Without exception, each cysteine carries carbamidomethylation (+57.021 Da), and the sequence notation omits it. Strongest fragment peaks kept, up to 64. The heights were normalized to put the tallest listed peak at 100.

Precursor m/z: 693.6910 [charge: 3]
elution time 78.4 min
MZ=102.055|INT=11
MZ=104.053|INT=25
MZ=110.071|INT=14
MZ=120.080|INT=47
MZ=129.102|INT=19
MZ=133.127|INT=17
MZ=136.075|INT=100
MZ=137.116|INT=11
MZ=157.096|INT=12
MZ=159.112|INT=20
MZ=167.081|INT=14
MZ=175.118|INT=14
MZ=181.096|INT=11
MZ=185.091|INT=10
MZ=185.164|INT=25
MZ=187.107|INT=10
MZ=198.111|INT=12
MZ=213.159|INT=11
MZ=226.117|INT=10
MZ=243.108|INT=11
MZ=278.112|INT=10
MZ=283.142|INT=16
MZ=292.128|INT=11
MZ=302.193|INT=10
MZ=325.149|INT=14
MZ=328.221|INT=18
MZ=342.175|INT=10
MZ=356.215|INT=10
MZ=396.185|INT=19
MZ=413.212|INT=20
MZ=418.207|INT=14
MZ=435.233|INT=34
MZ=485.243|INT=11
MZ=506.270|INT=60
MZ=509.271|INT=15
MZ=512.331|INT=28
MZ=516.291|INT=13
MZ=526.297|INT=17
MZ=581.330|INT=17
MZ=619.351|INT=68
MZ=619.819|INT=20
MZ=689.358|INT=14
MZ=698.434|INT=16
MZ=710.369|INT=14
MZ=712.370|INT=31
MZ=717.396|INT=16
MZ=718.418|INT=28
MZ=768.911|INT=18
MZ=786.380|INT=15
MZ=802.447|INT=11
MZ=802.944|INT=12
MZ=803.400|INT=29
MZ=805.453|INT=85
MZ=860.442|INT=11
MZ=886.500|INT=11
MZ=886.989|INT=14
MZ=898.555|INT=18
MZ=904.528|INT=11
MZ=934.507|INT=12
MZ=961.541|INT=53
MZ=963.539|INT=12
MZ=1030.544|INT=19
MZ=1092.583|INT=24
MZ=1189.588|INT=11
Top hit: QNVAIYNPSMGVSVLAPYR 99%
Mods: none
Formula: C93H147N25O27S
Calculated monoisotopic mass: 2078.0619 Da
Intensity explained: 62%
Organism: Homo sapiens
Labelled peaks: y1 (175.118); y3 (435.233); y4 (506.270); y5 (619.351); y6 (718.418); y7 (805.453); y8 (904.528); y9 (961.541); y10 (1092.583); b2 (243.108); b3 (342.175); b4 (413.212); b5 (526.297); b6 (689.358); b7 (803.400); y3-NH3 (418.207); y16-H2O++ (860.442); b3-NH3 (325.149); b4-NH3 (396.185); b5-NH3 (509.271); b7-NH3 (786.380); GV-CO internal (129.102); GV internal (157.096); VS-CO internal (159.112); PS-H2O internal (167.081); PS internal (185.091); VL-CO internal (185.164); VS internal (187.107); VL internal (213.159); YN internal (278.112); imm M (104.053); imm Y (136.075)

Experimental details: Organism(s): Homo sapiens. The sample: extract: whole proteome; method: triplex SILAC (light/medium/heavy), basic reversed-phase fractionation, Q Exactive; silac mix: light lenalidomide 1 uM, medium lenalidomide 10 uM, heavy DMSO; fraction: 20. Proteolytic enzyme: trypsin. Fragment ions were generated by HCD.